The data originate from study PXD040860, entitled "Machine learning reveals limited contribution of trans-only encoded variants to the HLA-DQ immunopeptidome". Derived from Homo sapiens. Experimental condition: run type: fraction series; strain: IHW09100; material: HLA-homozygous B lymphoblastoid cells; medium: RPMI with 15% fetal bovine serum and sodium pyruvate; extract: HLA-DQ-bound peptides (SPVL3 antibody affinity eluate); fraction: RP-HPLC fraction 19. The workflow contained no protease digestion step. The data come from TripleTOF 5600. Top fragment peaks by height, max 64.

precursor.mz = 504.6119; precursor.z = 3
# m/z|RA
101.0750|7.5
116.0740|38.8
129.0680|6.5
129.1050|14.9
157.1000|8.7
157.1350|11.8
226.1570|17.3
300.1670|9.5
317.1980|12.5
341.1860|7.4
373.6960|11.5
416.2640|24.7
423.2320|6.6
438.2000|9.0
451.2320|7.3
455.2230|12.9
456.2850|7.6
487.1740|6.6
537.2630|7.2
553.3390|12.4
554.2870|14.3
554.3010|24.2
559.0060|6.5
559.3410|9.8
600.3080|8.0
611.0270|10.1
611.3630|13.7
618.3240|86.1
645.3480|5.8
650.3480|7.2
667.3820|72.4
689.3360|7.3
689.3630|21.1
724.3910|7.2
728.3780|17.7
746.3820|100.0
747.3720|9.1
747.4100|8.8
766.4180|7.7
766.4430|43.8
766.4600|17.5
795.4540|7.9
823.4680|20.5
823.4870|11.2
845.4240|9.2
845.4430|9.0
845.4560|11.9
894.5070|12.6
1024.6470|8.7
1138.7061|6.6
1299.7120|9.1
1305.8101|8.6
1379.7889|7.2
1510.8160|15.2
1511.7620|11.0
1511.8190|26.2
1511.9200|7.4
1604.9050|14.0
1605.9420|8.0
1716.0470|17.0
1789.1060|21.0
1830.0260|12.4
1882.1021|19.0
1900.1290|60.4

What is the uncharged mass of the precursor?
1510.814 Da, from (m/z − 1.00728) × 3.

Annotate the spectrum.
y3	317.1980
y4	416.2640
y6	618.3240
y7	689.3630
y8	746.3820
y8++	373.6960
y9	845.4430
y9++	423.2320
b4	455.2230
b5	554.2870
b6	667.3820
b7	766.4430
b8	823.4680
b9	894.5070
y3-NH3	300.1670
y6-H2O	600.3080
y8-H2O	728.3780
y14-H2O	1379.7889
b4-NH3	438.2000
b5-NH3	537.2630
b6-NH3	650.3480
parent	1511.8190
int(GA)	129.0680
int(VG-CO)	129.1050
int(VG)	157.1000
int(PK)	226.1570
int(PKD)	341.1860
int(KDVL)	456.2850
int(PKDVL)	553.3390

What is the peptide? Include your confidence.
1. NPKDVLVGADSVRAA: confident, 99%

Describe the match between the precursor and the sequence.
The computed m/z is 504.6107; the error is therefore +2.3 ppm.